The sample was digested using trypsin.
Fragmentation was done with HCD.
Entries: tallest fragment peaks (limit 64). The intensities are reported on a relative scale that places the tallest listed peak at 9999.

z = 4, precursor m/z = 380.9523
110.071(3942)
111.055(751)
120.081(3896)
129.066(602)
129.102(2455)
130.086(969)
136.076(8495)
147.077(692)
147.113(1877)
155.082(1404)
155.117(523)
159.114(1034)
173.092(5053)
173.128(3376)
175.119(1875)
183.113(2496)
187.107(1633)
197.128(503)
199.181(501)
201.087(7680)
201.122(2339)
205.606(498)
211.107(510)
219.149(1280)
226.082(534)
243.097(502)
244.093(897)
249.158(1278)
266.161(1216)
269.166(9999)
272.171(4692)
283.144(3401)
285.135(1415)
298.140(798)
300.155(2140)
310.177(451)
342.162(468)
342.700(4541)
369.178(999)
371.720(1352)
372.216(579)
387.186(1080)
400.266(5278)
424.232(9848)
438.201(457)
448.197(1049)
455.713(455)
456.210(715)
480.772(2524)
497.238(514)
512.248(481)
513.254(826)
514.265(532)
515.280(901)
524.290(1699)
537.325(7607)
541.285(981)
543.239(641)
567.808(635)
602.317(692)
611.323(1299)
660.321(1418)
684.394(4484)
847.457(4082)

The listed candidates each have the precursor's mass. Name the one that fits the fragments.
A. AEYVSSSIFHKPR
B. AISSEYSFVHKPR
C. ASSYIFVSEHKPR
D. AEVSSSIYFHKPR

D, AEVSSSIYFHKPR.

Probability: 99%
Ions assigned: 269.166 -> y4^2+, 424.232 -> y6^2+, 136.076 -> Y immonium, 201.087 -> b2, 537.325 -> y4, 400.266 -> y3, 173.092 -> a2, 272.171 -> y2, 342.700 -> y5^2+, 684.394 -> y5, 847.457 -> y6, 110.071 -> H immonium, 120.081 -> F immonium, 173.128 -> int(SI-28), 480.772 -> y7^2+, 183.113 -> int(SI-18), 201.122 -> int(SI), 300.155 -> b3, 175.119 -> y1, 524.290 -> y8^2+, 187.107 -> int(VS), 285.135 -> int(FH), 611.323 -> y10^2+, 266.161 -> int(HK), 387.186 -> b4, 448.197 -> int(YFH), 159.114 -> int(VS-28), 369.178 -> b4-18, 515.280 -> y8-18^2+, 456.210 -> b5-18, 602.317 -> y10-18^2+, 543.239 -> b6-18, 567.808 -> y9^2+